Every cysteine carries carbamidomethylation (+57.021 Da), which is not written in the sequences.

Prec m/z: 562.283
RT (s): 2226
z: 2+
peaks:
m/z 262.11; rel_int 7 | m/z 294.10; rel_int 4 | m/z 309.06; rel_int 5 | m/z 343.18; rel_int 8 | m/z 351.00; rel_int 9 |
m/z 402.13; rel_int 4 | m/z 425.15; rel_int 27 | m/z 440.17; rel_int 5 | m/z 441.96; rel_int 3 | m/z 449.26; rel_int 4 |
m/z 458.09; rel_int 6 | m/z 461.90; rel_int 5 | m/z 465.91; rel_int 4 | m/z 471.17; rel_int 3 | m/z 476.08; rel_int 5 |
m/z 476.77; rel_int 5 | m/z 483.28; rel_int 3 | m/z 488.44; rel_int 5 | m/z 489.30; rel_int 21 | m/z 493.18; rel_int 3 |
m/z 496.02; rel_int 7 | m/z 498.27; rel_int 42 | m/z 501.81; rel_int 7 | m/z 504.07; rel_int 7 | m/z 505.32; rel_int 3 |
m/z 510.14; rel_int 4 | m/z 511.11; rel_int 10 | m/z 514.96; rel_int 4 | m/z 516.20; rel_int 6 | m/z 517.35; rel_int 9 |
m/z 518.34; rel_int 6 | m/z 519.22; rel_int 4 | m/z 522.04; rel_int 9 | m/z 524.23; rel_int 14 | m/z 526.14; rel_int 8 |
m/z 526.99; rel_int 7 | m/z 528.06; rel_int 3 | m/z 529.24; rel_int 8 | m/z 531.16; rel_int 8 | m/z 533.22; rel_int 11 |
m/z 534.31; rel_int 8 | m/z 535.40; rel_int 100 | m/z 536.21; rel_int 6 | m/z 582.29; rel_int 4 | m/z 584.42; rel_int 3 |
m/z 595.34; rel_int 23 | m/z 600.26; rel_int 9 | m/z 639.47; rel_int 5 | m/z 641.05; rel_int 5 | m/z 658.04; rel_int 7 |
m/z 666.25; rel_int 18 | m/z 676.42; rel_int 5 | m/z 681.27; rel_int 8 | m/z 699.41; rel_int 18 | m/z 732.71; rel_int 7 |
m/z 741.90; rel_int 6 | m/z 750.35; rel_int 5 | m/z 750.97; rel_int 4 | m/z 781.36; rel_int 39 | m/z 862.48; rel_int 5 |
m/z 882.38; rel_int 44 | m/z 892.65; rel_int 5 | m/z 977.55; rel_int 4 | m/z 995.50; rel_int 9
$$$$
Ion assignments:
- y9 2+, 498.27
- y7, 781.36
- y5, 595.34
- b9 2+ or y9-H2O 2+, 489.30
- y6, 666.25
- y4, 524.23
- b6, 600.26
- y9, 995.50
- b3, 343.18
- b5, 529.24
- y2, 262.11
- b4-H2O, 440.17
- b6-H2O, 582.29
Candidates:
1. KDVDAAYVS[Formyl]K | fair
2. KDVDAAVYS[Formyl]K | speculative
The peaks leave doubt about the order of one residue pair.
Observed mass: 1122.551 Da

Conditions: Species in the dataset: Mus musculus and Rattus norvegicus. Digestion of the proteins employed trypsin. The method of fragmentation was CID. MS2 resolution: low (0.5 m/z tolerance).